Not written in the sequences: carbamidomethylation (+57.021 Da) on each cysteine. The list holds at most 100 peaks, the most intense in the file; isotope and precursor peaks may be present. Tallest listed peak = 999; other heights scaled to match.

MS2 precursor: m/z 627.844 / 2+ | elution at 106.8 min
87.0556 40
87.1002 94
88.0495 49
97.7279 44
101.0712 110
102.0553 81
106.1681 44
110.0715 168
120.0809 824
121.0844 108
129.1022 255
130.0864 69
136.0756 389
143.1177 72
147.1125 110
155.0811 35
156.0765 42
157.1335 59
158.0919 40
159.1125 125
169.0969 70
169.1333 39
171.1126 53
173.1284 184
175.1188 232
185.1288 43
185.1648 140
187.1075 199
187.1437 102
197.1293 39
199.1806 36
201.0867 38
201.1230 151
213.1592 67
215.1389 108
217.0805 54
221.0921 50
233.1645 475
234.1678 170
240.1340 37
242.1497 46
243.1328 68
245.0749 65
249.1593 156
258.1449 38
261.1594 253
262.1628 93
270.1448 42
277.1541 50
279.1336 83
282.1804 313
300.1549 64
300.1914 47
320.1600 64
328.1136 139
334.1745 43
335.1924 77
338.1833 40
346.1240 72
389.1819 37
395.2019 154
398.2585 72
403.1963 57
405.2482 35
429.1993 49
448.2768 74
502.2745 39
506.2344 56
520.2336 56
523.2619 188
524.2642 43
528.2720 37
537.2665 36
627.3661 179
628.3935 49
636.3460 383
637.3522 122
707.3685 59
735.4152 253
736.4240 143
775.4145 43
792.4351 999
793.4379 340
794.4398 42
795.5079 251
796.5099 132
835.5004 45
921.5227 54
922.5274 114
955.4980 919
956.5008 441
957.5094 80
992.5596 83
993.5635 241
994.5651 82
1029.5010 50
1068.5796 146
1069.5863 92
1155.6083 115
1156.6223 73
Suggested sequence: VSIYGVIQGYR (confident)
Modified residues: none
Calculated monoisotopic mass: 1253.6768 Da
Explained intensity: 53%
From protein: Tenascin (Tnc, Q80YX1)
Identified fragments: 175.12 is y1, 338.18 is y2, 395.20 is y3, 523.26 is y4, 636.35 is y5, 735.42 is y6, 792.44 is y7, 955.50 is y8, 1068.58 is y9, 1155.61 is y10, 187.11 is b2, 300.19 is b3, 158.09 is y1-NH3, 506.23 is y4-NH3, 775.41 is y7-NH3, 169.10 is b2-H2O, 282.18 is b3-H2O, 159.11 is a2, 173.13 is int. SI-CO, 185.16 is int. VI-CO, 201.12 is int. SI, 213.16 is int. VI, 221.09 is int. YG, 242.15 is int. IQ, 249.16 is int. IY-CO, 277.15 is int. IY, 320.16 is int. YGV, 334.17 is int. IYG, 101.07 is imm. Q, 136.08 is imm. Y, 524.26 is y4 isotope, 637.35 is y5 isotope, 736.42 is y6 isotope, 793.44 is y7 isotope, 794.44 is y7 2nd isotope, 956.50 is y8 isotope, 957.51 is y8 2nd isotope, 1069.59 is y9 isotope

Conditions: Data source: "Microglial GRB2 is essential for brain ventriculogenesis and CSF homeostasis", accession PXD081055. The sample was sourced from Mus musculus. Recorded for this sample: material: whole brain; genotype: microglia-specific Grb2 knockout (Cx3cr1-Cre Grb2 fl/fl); health: hydrocephalus. Proteins were digested with trypsin. Precursors were fragmented using HCD; instrument: Q Exactive Plus.